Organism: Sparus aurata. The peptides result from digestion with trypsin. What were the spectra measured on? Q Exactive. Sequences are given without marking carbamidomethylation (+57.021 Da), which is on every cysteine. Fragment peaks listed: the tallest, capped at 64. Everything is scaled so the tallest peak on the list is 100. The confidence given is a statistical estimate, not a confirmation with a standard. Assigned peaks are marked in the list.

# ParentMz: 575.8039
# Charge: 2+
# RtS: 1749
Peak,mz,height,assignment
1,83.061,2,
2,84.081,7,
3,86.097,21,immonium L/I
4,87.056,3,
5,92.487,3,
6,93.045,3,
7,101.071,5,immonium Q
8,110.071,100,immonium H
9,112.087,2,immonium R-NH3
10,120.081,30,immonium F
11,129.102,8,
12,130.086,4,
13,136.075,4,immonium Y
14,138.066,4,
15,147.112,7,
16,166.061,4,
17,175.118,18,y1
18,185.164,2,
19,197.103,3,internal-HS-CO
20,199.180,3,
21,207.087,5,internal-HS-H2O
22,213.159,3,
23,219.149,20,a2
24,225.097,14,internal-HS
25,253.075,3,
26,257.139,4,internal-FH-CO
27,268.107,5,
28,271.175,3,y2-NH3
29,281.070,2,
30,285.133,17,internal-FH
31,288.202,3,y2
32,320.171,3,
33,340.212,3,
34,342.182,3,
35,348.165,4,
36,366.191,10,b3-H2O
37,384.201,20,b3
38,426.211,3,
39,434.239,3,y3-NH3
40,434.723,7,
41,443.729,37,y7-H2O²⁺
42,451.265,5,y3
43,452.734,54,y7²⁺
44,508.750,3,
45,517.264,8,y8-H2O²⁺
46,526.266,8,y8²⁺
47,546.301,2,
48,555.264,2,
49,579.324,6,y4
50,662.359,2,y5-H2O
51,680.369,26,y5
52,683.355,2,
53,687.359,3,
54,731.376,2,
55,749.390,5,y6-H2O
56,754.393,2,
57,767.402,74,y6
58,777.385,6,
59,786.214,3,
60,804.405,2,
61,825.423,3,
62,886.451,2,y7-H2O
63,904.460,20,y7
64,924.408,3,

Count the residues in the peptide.
Number of residues: 9.

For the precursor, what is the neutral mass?
It comes to 1149.593 Da, via (m/z − 1.00728) × 2.

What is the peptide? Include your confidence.
VFHSTQYIR
Confidence in the match: 99%

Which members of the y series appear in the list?
y1, y2, y3, y4, y5, y6, y7 and y8.